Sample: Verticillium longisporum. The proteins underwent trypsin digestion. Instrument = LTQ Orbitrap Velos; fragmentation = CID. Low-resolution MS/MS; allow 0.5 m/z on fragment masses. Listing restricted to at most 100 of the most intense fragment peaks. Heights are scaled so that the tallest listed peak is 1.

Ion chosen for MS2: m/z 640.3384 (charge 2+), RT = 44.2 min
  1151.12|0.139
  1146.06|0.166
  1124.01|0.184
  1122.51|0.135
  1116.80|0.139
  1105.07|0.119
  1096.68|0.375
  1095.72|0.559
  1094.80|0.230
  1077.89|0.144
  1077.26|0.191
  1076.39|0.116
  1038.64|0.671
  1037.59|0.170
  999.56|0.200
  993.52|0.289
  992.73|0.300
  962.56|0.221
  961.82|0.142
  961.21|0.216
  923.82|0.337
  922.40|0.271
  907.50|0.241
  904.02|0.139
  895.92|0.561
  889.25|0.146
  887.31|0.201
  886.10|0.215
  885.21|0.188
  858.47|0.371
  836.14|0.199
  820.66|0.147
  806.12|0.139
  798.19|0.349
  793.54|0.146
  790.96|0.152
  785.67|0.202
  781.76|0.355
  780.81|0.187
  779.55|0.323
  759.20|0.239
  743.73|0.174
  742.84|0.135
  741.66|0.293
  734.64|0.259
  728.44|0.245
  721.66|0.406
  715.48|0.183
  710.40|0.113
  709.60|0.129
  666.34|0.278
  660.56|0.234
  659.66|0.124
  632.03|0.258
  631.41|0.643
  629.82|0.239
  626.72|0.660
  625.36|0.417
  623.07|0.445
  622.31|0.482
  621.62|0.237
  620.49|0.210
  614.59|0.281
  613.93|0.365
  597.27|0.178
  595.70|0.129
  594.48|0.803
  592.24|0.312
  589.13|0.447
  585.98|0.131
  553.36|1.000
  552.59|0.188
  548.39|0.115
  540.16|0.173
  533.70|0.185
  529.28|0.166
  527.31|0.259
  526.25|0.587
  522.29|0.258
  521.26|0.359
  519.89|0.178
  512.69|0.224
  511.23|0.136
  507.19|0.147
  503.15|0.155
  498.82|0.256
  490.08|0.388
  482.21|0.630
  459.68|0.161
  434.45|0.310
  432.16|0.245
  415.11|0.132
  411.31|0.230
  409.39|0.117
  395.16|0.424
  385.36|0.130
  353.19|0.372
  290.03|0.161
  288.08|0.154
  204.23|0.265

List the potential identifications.
ALGMQLIAYDGK
Certainty: near certain
Not ruled out: none

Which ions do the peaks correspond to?
y2 = 204.23 | y4 = 482.21 | y5 = 553.36 | b6 = 614.59 | prec-H2O++ = 631.41 | y6 = 666.34 | y7 = 779.55 | y8 = 907.50 | y9 = 1038.64 | y10 = 1095.72 | y10 isotope = 1096.68

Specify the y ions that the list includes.
y2, y4, y5, y6, y7, y8, y9 and y10.